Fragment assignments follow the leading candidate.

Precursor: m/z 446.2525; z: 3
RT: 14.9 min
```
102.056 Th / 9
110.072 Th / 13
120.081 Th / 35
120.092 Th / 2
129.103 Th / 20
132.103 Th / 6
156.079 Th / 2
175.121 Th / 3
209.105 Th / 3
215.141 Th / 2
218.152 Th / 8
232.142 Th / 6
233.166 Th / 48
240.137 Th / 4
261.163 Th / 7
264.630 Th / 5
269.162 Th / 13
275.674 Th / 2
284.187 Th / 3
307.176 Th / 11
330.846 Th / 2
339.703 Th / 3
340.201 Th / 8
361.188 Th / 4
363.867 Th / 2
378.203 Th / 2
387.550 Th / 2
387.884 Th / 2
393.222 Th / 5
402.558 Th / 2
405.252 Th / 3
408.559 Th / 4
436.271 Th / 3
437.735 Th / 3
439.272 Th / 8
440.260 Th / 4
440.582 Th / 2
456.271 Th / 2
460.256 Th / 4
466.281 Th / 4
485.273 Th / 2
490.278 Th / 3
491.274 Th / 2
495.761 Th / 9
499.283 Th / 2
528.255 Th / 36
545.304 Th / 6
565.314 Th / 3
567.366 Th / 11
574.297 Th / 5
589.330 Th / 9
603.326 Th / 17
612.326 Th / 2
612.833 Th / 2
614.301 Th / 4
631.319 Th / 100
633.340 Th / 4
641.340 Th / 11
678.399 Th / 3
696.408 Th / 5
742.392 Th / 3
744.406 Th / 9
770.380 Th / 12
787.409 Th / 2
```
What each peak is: {"b10(2+)": 603.326, "y2": 269.162, "immonium H": 110.072, "b6": 770.380, "b5": 641.340, "y5": 567.366, "immonium E": 102.056, "y6-NH3(2+)": 340.201, "y1": 132.103, "y6": 696.408, "y10(3+)": 408.559, "y6-H2O": 678.399, "a6": 742.392, "y5(2+)": 284.187, "y6-H2O(2+)": 339.703, "y4-H2O": 436.271, "y5-NH3(2+)": 275.674, "y10(2+) iso1": 612.833, "p-NH3(3+)": 440.582, "y10(2+)": 612.326}
Ranking:
* LQVYHELGKHI: very likely, 95%
Mass error: +4.3 ppm; Matched intensity: 25%; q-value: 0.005; Source protein: CBS domain-containing protein (GFC01_05255, A0A6N7IQ37); Observed mass: 1335.736 Da; Residues whose order the peaks leave open: Q2-H5, L7-K9

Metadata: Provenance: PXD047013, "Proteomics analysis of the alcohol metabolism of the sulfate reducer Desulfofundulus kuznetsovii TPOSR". The specimen is from Desulfofundulus sp. TPOSR. The sample: strain: TPOSR (DSM 110707); genome: GCF_011393055.1; material: cells; time: mid-exponential phase. Enzymatic digestion was performed using trypsin. The instrument was Orbitrap Exploris 480, and the fragmentation method was HCD.